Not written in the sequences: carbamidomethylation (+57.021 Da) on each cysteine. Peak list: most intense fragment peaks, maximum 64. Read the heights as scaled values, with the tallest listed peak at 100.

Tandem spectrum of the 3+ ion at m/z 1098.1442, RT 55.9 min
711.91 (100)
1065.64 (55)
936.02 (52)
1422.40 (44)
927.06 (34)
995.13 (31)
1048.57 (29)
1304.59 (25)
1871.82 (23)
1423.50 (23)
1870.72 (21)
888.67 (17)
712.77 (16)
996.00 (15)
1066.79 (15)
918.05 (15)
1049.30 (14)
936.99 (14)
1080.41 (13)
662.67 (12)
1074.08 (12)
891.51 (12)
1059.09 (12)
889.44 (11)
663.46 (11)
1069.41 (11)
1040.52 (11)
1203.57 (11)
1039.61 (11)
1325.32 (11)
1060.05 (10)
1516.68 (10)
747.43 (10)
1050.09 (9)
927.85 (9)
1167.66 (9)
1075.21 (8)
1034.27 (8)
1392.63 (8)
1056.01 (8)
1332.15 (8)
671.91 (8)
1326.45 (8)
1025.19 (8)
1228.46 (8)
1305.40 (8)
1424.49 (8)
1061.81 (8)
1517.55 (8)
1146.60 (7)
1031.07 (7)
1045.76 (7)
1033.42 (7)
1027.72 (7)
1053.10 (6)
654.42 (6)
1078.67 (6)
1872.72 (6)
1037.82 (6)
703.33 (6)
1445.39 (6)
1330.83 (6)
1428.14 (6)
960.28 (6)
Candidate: SSTEARPGTSTAGTPDGPEAPPGPDAS[+79.9663]PDASFGK
Confidence: highly likely
Formula: C134H207N38O57P | Calculated monoisotopic mass: 3291.4205 Da | Mass error: -3.0 ppm | Intensity explained: 66% | Backbone bonds with an ion: 14 of 33 | Precursor neutral mass: 3291.411 Da | Order not fixed by the main ion series: S2-R6, P7-A12, P15-D16, G17-E19, P24-D25, A26-D29, S31-K34
Identified fragments: y(12) 1228.46, y(13) 1325.32, y(14) 1422.40, y(14)++ 711.91, y(15)++ 747.43, y(18)++ 888.67, y(20)++ 995.13, y(21)++ 1045.76, y(28)++ 1330.83, y(33)+++ 1069.41, b(12) 1146.60, b(14) 1304.59, b(16) 1516.68, b(20) 1870.72, b(20)++ 936.02, b(22)++ 1033.42, b(23)++ 1061.81, b(25)++ 1167.66, b(29)++ 1392.63, b(30)++ 1428.14, y(7)-H2O 703.33, y(14)-H3PO4++ 662.67, y(22)-H3PO4++ 1025.19, b(19)-H2O++ 891.51, b(20)-H2O++ 927.06, y(22)++ or y(10) 1074.08, y(25)++ or b(13) 1203.57, precursor-H3PO4+++ 1065.64, b(14) isotope 1305.40, y(13) isotope 1326.45, y(14) isotope 1423.50, b(16) isotope 1517.55, b(20) isotope 1871.82

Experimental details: Taxon: Mus musculus. Recorded for this sample: material: hippocampus; time: 9 months of age; extract: TiO2-enriched phosphopeptides. The enzyme used for digestion was trypsin. Note that the data were acquired on LTQ Orbitrap Elite with CID fragmentation. MS2 resolution: low (0.5 m/z tolerance).